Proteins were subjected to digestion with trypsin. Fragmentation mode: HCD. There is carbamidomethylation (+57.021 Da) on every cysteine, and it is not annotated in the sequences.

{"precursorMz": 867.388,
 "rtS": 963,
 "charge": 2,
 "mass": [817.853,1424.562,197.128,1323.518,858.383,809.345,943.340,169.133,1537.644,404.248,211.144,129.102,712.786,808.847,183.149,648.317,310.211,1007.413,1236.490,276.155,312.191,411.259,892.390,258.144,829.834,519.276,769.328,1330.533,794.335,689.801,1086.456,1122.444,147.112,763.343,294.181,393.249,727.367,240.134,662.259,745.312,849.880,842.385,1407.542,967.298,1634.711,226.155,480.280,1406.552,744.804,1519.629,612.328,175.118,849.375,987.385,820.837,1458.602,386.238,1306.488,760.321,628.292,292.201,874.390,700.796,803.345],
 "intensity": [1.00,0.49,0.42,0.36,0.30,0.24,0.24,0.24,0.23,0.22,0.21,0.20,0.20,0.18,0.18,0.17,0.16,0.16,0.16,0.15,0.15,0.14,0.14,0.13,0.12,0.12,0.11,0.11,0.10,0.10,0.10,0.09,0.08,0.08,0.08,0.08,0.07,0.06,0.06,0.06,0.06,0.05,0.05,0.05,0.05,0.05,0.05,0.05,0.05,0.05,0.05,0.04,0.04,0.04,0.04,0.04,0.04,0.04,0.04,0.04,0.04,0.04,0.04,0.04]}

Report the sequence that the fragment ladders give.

The precursor ion at m/z 867.388 carries charge 2+, so its neutral mass is 1732.761 Da.

y series, read from the C-terminus, starting from water plus a proton (19.018):
y1 147.112: +128.094 = K
y2 276.155: +129.043 = E
y3 404.248: +128.093 = K
y4 519.276: +115.028 = D
y5 648.317: +129.041 = E
y6 763.343: +115.026 = D
y7 892.390: +129.047 = E
y8 1007.413: +115.023 = D
y9 1122.444: +115.031 = D
y10 1236.490: +114.046 = N
y11 1323.518: +87.028 = S
y12 1424.562: +101.044 = T
y13 1537.644: +113.082 = L/I
y14 1634.711: +97.067 = P
Between the last y ion and the whole peptide (MH+): 99.06 = V

b ions, from the N-terminus, starting at a proton (1.007):
b2 197.128: +196.121 = a gap, perhaps P + V
b3 310.211: +113.083 = L/I
b4 411.259: +101.048 = T
b6 612.328: +201.069 = a gap, perhaps N + S
b7 727.367: +115.039 = D
b8 842.385: +115.018 = D
b10 1086.456: +244.071 = a gap, perhaps D + E, or M(+15.99) + P
b12 1330.533: +244.077 = a gap, perhaps D + E, or M(+15.99) + P
Final b -> MH+ less water: 385.23 = an open gap

This spectrum was matched to VPLTSNDDEDEDKEK, which has a computed mass of 1732.764 Da. The mass differences alone cannot distinguish L from I.

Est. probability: 0.99
Peak assignments:
- 129.102: y1-H2O
- 147.112: y1
- 169.133: a2
- 183.149: int(PL-CO)
- 197.128: b2
- 211.144: int(PL)
- 258.144: y2-H2O
- 276.155: y2
- 292.201: b3-H2O
- 294.181: int(PLT-H2O)
- 310.211: b3
- 312.191: int(PLT)
- 386.238: y3-H2O
- 393.249: b4-H2O
- 404.248: y3
- 411.259: b4
- 480.280: b5-H2O
- 519.276: y4
- 612.328: b6
- 628.292: int(PLTSND)
- 648.317: y5
- 662.259: y11(2+)
- 712.786: y12(2+)
- 727.367: b7
- 760.321: y13-H2O(2+)
- 763.343: y6
- 769.328: y13(2+)
- 794.335: b14(2+)
- 808.847: y14-H2O(2+)
- 809.345: y14-NH3(2+)
- 817.853: y14(2+)
- 842.385: b8
- 858.383: prec-H2O(2+)
- 892.390: y7
- 1007.413: y8
- 1086.456: b10
- 1122.444: y9
- 1236.490: y10
- 1306.488: y11-NH3
- 1323.518: y11
- 1330.533: b12
- 1406.552: y12-H2O
- 1407.542: y12-NH3
- 1424.562: y12
- 1458.602: b13
- 1519.629: y13-H2O
- 1537.644: y13
- 1634.711: y14